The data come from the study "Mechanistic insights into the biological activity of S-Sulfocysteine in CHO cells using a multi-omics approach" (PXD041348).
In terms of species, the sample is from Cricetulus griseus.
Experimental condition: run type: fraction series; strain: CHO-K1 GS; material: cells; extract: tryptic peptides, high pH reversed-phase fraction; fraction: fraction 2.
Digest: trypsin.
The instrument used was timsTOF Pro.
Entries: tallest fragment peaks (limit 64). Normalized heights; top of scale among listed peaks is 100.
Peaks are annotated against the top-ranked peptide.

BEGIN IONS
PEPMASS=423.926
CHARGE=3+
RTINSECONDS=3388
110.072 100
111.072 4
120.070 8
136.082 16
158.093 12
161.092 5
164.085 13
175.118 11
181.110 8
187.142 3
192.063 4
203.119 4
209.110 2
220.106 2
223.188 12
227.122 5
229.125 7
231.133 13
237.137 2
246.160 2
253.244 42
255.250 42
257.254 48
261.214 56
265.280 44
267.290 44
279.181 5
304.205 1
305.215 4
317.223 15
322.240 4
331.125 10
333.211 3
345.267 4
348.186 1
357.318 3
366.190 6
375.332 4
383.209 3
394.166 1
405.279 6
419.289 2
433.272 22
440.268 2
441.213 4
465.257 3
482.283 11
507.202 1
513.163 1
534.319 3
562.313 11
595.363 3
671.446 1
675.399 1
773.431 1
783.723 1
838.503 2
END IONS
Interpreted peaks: 110.072 [imm H] | 158.093 [y1-NH3] | 175.118 [y1] | 229.125 [y2-NH3] | 246.160 [y2] | 305.215 [tag ion] | 366.190 [y3-NH3] | 383.209 [y3] | 405.279 [a1] | 433.272 [b1] | 465.257 [y4-NH3] | 482.283 [y4] | 534.319 [a2] | 562.313 [b2] | 595.363 [y5] | 675.399 [b3]
Sequence: (tmtpro)-QELIVHAR
Confidence: 99%
Modifications: a TMTpro tag on the N-terminus
Elemental formula: C50[13C]7H97N15[15N]2O15
Monoisotopic mass: 1268.7526 Da
Matched intensity: 32%
Backbone bonds with an ion: 7 of 7
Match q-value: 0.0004
Precursor neutral mass: 1268.756 Da